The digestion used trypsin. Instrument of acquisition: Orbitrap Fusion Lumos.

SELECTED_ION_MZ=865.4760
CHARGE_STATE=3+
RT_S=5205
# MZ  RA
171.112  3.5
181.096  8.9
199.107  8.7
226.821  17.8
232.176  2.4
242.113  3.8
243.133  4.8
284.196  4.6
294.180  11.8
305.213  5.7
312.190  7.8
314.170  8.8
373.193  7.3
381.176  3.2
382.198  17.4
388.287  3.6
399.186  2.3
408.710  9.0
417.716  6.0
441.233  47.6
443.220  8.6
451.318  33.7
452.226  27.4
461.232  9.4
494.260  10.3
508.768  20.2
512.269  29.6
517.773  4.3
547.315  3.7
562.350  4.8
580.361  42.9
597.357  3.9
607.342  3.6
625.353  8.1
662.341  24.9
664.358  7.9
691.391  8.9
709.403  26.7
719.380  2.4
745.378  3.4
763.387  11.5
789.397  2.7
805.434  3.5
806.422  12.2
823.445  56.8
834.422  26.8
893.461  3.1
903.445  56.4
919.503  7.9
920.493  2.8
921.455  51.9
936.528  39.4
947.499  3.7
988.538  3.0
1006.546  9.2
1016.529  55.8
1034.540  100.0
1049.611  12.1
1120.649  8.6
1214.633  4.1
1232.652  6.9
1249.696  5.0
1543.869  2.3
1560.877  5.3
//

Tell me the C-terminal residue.
Lysine (K).

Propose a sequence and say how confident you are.
(+304.21)-NAGDTASIPTIEAILNEEK(+304.21)
How sure: high, 99%

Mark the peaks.
171.112,internal-PT-CO
181.096,internal-PT-H2O
199.107,internal-PT
243.133,internal-IE
294.180,internal-IPT-H2O
305.213,intact tag
312.190,internal-IPT
314.170,internal-IEA
441.233,internal-PTIE
451.318,y1
512.269,internal-PTIEA
547.315,b3
562.350,y2-H2O
580.361,y2
625.353,y8++
662.341,b4
691.391,y3-H2O
709.403,y3
745.378,b5-H2O
763.387,b5
805.434,y4-H2O
806.422,y4-NH3
823.445,y4
834.422,b6
893.461,a7
903.445,b7-H2O
919.503,y5-NH3
921.455,b7
936.528,y5
1006.546,a8
1016.529,b8-H2O
1034.540,b8
1049.611,y6
1120.649,y7
1214.633,b10-H2O
1249.696,y8
1560.877,y11

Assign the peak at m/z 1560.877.
The peak at m/z 1560.877 belongs to y11, i.e. the last 11 residues (PTIEAILNEEK), charge 1+.

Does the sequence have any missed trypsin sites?
Zero missed sites.

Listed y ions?
y1, y2, y3, y4, y5, y6, y7, y8 and y11.